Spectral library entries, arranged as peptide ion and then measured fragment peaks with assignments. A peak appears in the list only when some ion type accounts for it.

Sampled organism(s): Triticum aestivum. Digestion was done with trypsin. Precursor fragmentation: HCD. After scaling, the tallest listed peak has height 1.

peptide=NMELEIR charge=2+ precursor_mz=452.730
112.087 [0.052](Imm-R-NH3) 158.092 [0.165](y1-NH3) 175.119 [0.624](y1) 215.140 [0.095](int EL-CO)
218.096 [0.448](a2) 229.065 [0.174](b2-NH3) 243.134 [0.106](int EL) 246.091 [0.146](b2)
271.178 [0.155](y2-NH3) 288.204 [0.753](y2) 375.136 [0.065](b3) 399.236 [0.048](y3-H2O)
417.248 [0.271](y3) 530.331 [0.829](y4) 641.364 [0.283](y5-H2O) 659.374 [1.000](y5)
790.415 [0.163](y6)
Confidence in the match: fairly high, 95%

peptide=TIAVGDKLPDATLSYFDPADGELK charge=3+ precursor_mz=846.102
120.081 [0.120](Imm-F) 129.103 [0.169](y1-H2O) 130.086 [0.038](y1-NH3) 136.076 [0.362](Imm-Y)
143.118 [0.088](int AV-CO) 147.113 [0.070](y1) 171.113 [0.048](int AV) 187.145 [1.000](a2)
213.088 [0.041](int PD) 215.140 [0.497](b2) 223.108 [0.128](int SY-CO) 251.103 [0.043](int SY)
260.198 [0.078](y2) 284.125 [0.112](int PDA) 286.177 [0.342](b3) 301.153 [0.032](int GDK)
365.193 [0.061](y7²⁺) 385.173 [0.037](int PDAT) 385.244 [0.054](b4) 414.234 [0.053](int GDKL)
446.262 [0.200](y4) 470.189 [0.116](int PADGE) 498.255 [0.032](int PDATL) 561.288 [0.092](y5)
582.817 [0.047](b12-H2O²⁺) 632.326 [0.044](y6) 711.370 [0.053](y7-H2O) 729.380 [0.937](y7)
798.479 [0.153](b8) 844.407 [0.240](y8) 991.476 [0.307](y9) 1081.598 [0.076](b11)
1154.541 [0.138](y10) 1164.632 [0.088](b12-H2O) 1182.639 [0.087](b12) 1241.572 [0.248](y11)
1354.663 [0.034](y12) 1364.744 [0.054](b14-H2O) 1738.831 [0.055](y16)
Confidence in the match: high, 99%

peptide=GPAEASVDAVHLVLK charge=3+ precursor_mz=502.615
110.071 [0.166](Imm-H) 127.087 [1.000](a2) 129.103 [0.973](y1-H2O) 130.086 [0.151](y1-NH3)
147.113 [0.299](y1) 155.082 [0.443](b2) 226.119 [0.097](b3) 260.197 [0.284](y2)
350.220 [0.067](int VHL) 609.412 [0.112](y5) 779.522 [0.085](y7) 894.535 [0.211](y8)
Confidence in the match: high, 99%

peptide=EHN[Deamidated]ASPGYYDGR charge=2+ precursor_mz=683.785
110.071 [0.287](Imm-H) 112.087 [0.035](Imm-R-NH3) 136.077 [0.051](Imm-Y) 158.092 [0.032](y1-NH3)
175.120 [0.065](y1) 215.115 [0.021](y2-NH3) 232.141 [0.659](y2) 239.113 [0.090](a2)
249.099 [0.495](b2-H2O) 253.093 [0.096](int HN[Deamidated]) 267.109 [0.588](b2) 318.146 [0.042](int PGY)
324.131 [0.037](int HN[Deamidated]A) 347.167 [0.037](y3) 364.125 [0.491](b3-H2O) 382.136 [0.272](b3)
411.164 [0.032](int HN[Deamidated]AS) 435.164 [0.199](b4-H2O) 453.174 [0.070](b4) 510.231 [0.053](y4)
512.207 [0.022](a5) 522.195 [0.131](b5-H2O) 540.207 [0.082](b5) 596.238 [0.066](int PGYYD)
610.754 [0.021](y11-NH3²⁺) 619.268 [0.085](y11²⁺) 673.293 [0.033](y5) 730.320 [0.107](y6)
810.344 [0.075](y7-NH3) 827.369 [1.000](y7) 914.402 [0.385](y8) 985.440 [0.458](y9)
1100.466 [0.625](y10)
Confidence in the match: high, 99%

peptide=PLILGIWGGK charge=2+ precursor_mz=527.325
129.103 [0.074](y1-H2O) 130.086 [0.030](y1-NH3) 143.118 [0.016](int LG-CO) 147.113 [0.059](y1)
159.092 [0.148](Imm-W) 171.113 [0.013](int LG) 183.150 [1.000](a2) 186.124 [0.030](y2-H2O)
199.181 [0.078](int LI-CO) 204.135 [0.103](y2) 211.145 [0.809](b2) 227.176 [0.063](int LI)
243.146 [0.011](y3-H2O) 244.109 [0.018](int WG) 261.157 [0.286](y3) 284.198 [0.118](int ILG)
300.171 [0.016](int IW) 301.131 [0.024](int WGG) 324.229 [0.155](b3) 357.193 [0.033](int GIW)
397.282 [0.069](int LILG) 414.214 [0.041](int GIWG) 429.226 [0.018](y4-H2O) 430.210 [0.030](y4-NH3)
437.313 [0.013](b4) 447.236 [0.511](y4) 466.344 [0.016](a5) 470.277 [0.050](int LGIW)
494.336 [0.023](b5) 560.321 [0.066](y5) 617.342 [0.336](y6) 730.426 [0.398](y7)
843.511 [0.345](y8) 956.595 [0.134](y9)
Confidence in the match: high, 99%